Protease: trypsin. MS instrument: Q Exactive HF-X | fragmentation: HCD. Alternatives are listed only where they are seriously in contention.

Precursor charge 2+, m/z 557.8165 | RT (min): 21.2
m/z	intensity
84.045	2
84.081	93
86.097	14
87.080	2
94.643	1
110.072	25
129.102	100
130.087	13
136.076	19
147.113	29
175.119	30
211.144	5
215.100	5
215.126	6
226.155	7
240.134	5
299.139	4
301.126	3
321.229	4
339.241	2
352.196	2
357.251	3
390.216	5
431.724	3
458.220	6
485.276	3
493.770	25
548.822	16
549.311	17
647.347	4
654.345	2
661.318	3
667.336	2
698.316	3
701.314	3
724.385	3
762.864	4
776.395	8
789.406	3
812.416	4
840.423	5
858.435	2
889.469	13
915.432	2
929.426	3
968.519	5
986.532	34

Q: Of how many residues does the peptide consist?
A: Length: 9 residues.

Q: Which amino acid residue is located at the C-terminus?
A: K (lysine).

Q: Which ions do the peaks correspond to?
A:
y1 147.113
y3 390.216
y5 647.347
y6 776.395
y7 889.469
y8 986.532
y8^2 493.770
b2 226.155
b3 339.241
b8 968.519
y1-H2O 129.102
y1-NH3 130.087
b3-H2O 321.229
int(PLEKEG) 654.345
imm(E-H2O) 84.045
imm(K-NH3) 84.081
imm(L/I) 86.097

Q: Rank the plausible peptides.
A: KPLEKEGWK - confident, 99%

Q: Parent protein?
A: Catenin delta-1 (Ctnnd1, P30999), residues 837 to 845.

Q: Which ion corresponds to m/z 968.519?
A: The ion b8 gives the peak at m/z 968.519; it corresponds to the first 8 residues (KPLEKEGW), charge 1+.

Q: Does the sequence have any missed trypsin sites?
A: 1, namely after K5.

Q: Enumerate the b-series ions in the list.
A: b2, b3 and b8.